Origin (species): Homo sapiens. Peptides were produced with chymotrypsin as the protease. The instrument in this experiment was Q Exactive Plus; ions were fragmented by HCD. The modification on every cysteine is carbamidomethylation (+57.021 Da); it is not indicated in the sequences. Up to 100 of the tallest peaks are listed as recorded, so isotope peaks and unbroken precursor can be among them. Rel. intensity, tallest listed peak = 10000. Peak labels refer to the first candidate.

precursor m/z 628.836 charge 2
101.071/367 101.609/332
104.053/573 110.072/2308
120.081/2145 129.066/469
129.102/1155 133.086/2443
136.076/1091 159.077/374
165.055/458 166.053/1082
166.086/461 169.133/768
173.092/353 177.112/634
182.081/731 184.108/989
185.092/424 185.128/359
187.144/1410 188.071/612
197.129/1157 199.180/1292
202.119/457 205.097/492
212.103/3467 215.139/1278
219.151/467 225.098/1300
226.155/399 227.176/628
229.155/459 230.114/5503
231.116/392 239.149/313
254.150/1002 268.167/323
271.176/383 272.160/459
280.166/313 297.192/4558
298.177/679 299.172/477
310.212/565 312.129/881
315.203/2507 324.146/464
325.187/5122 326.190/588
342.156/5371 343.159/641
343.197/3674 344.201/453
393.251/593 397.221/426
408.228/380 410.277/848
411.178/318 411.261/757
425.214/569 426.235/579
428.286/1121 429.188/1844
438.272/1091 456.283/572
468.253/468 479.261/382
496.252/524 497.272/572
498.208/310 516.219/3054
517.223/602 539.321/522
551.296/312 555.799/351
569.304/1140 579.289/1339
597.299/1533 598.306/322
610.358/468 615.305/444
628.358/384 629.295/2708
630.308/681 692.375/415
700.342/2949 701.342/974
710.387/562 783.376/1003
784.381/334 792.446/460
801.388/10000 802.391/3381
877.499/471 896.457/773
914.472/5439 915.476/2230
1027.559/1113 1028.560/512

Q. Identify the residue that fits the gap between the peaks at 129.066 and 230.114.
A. For a gap of 101.048, the match is threonine (T), with residue mass 101.048.

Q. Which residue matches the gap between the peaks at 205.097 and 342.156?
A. Here the gap is 137.059, a match for histidine (H) with its residue mass of 137.059.

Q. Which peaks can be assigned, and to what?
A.
  205.097 y_1 +W
  342.156 y_2 +H
  429.188 y_3 +S
  516.219 y_4 +S
  700.342 y_6 +AL
  801.388 y_7 +T
  914.472 y_8 +I
  1027.559 y_9 +L
  129.066 b_2 +AG
  230.114 b_3 +T
  343.197 b_4 +L
  456.283 b_5 +I
  324.146 y_2-H2O
  411.178 y_3-H2O
  498.208 y_4-H2O
  783.376 y_7-H2O
  896.457 y_8-H2O
  555.799 y_10-H2O^2+
  212.103 b_3-H2O
  325.187 b_4-H2O
  438.272 b_5-H2O
  539.321 b_6-H2O
  610.358 b_7-H2O
  101.071 a_2
  202.119 a_3
  315.203 a_4
  428.286 a_5
  159.077 int GT
  173.092 int TA
  185.128 int AL
  187.144 int TL-CO
  197.129 int TL-H2O
  199.180 int LI-CO
  215.139 int TL
  225.098 int SH
  227.176 int LI
  254.150 int GTL-H2O
  272.160 int GTL
  312.129 int SSH
  425.214 int LSSH
  110.072 imm H
  231.116 b_3 M+1
  326.190 b_4-H2O M+1
  343.159 y_2 M+1
  344.201 b_4 M+1
  517.223 y_4 M+1
  701.342 y_6 M+1
  784.381 y_7-H2O M+1
  802.391 y_7 M+1
  915.476 y_8 M+1
  1028.560 y_9 M+1

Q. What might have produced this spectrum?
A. AGTLITALSSHW
Confidence in the match: 0.99

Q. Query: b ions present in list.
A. b2, b3, b4 and b5.

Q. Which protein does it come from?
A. NADH-ubiquinone oxidoreductase chain 2 (MT-ND2, P03891), residues 15 to 26.

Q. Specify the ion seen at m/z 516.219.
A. Ion: y_4. m/z: 516.219. Corresponds to the last 4 residues (SSHW), charge 1+.

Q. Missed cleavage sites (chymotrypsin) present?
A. 2 missed, following L4 and L8.